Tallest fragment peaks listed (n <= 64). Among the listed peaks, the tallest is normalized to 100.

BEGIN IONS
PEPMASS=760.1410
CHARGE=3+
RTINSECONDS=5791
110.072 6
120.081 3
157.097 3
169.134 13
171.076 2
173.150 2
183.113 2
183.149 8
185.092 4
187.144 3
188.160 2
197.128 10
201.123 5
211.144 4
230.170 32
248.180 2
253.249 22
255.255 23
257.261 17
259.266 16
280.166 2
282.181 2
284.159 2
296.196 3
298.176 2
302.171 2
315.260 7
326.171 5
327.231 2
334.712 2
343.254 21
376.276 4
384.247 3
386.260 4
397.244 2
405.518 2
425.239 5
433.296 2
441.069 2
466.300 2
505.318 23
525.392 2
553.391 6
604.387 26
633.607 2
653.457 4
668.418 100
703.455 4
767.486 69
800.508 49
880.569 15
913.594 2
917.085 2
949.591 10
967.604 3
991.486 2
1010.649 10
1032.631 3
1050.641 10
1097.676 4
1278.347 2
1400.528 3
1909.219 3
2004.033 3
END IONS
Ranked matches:
1) [TMT6plex]-LPLDVISTLSPLPVVK[TMT6plex]E (prob. 50%)
2) [TMT6plex]-LPLDVISTISPLPVVK[TMT6plex]E (prob. 50%)
Neutral mass: 2277.401 Da
Fragment ions under the best match: 157.097 (int SP-CO), 169.134 (int PV-CO), 183.113 (int IS-H2O), 183.149 (int PL-CO), 185.092 (int SP), 197.128 (int PV), 201.123 (int IS), 211.144 (int PL), 230.170 (cleaved tag), 280.166 (int LSP-H2O), 284.159 (int IST-H2O), 296.196 (int PVV), 298.176 (int LSP), 302.171 (int IST), 315.260 (a1), 326.171 (int PLD), 343.254 (b1), 425.239 (int PLDV), 505.318 (y2), 525.392 (a3), 553.391 (b3), 604.387 (y3), 653.457 (int PVVK[TMT6plex]), 668.418 (b4), 703.455 (y4), 767.486 (b5), 800.508 (y5), 880.569 (b6), 913.594 (y6), 949.591 (b7-H2O), 967.604 (b7), 1010.649 (y7), 1050.641 (b8-H2O), 1097.676 (y8)

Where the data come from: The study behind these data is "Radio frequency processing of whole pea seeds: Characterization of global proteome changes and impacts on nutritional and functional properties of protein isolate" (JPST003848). This one is from Lathyrus oleraceus subsp. oleraceus. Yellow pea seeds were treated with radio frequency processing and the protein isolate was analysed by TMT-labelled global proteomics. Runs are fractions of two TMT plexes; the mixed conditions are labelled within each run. Conditions of this sample: material: seed protein isolate. Cleaved with trypsin. Tandem mass spectra were obtained on Q Exactive.